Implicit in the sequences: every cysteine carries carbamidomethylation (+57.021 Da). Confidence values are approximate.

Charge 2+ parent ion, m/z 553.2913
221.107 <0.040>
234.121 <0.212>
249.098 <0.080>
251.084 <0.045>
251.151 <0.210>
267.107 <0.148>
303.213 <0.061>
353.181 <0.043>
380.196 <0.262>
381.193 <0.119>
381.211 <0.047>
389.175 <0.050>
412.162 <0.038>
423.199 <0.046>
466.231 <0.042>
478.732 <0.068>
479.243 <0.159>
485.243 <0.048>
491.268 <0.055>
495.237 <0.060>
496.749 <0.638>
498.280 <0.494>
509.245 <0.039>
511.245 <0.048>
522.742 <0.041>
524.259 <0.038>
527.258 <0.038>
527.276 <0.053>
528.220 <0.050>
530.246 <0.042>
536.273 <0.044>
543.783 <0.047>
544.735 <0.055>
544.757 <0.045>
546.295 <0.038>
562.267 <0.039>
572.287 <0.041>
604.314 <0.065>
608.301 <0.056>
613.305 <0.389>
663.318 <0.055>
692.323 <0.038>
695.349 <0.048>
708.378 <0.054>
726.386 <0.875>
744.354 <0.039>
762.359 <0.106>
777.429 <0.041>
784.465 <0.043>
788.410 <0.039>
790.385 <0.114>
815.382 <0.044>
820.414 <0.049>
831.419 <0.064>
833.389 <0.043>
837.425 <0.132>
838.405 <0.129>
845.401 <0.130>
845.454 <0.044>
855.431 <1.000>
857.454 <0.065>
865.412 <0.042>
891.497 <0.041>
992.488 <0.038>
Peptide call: LHEIDSVHR (firm)
PTMs: none; Error: +0.4 ppm; Share of listed intensity explained: 62%; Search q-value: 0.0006; Observed mass: 1104.568 Da; Residues the ladder does not order: V7-H8
Identified fragments:
855.431: y7
726.386: y6
496.749: y8^2
498.280: y4
613.305: y5
380.196: b3
251.151: b2
267.107: int HE
837.425: y7-H2O
838.405: y7-NH3
249.098: int HE-H2O
608.301: b5
708.378: y6-H2O
695.349: b6
466.231: b8^2
992.488: y8

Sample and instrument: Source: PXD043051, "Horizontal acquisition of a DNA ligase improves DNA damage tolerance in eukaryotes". Biological source: Adineta vaga. Sample conditions: material: whole animal soluble protein extract. Cleaved with trypsin. The instrument used was timsTOF Pro.